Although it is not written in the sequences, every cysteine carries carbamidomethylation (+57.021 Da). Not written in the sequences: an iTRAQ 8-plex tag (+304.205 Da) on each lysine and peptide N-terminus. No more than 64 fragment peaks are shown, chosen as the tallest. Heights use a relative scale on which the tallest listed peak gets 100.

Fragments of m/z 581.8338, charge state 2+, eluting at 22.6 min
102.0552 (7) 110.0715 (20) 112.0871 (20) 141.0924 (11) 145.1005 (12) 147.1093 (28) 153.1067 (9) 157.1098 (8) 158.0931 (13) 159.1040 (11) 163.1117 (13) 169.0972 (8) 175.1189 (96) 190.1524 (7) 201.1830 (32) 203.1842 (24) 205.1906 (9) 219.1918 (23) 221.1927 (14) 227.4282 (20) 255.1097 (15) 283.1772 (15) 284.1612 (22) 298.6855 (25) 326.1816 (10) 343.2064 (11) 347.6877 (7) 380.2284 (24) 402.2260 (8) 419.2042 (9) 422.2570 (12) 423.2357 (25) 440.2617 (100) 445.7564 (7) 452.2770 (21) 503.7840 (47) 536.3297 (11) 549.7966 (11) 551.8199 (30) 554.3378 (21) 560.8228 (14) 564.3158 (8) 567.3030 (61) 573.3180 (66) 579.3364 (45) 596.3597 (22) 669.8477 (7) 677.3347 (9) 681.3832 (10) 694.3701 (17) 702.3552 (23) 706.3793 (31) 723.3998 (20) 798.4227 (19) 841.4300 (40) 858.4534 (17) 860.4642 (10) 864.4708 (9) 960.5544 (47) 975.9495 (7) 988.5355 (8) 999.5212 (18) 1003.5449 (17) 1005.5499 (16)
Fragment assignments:
- y4, 440.2617
- y1, 175.1189
- prec-NH3++, 573.3180
- b2, 567.3030
- a6, 960.5544
- y5-NH3, 579.3364
- b3-NH3, 706.3793
- y4-NH3, 423.2357
- y5++, 298.6855
- y5, 596.3597
- b1, 452.2770
- imm R-NH3, 112.0871
- b3, 723.3998
- y6-NH3, 694.3701
- y1-NH3, 158.0931
- y3, 343.2064
- y3-NH3, 326.1816
- b6, 988.5355
- int(PA), 169.0972
- b4-NH3++, 402.2260
- y6-NH3++, 347.6877
Candidate peptides:
1. FDRPPAR (very likely, 95%)
Mass error: -2.7 ppm
Intensity explained: 49%
Taxon: Capra hircus
Precursor neutral mass: 1161.653 Da

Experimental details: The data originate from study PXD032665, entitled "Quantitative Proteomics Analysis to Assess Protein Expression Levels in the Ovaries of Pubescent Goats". In terms of species, the sample is from Capra hircus. Conditions of this sample: strain: Anhui white goat; material: ovary; itraq mix: prepubertal and pubertal ovaries. Proteolytic enzyme: trypsin. Instrument used: Q Exactive HF.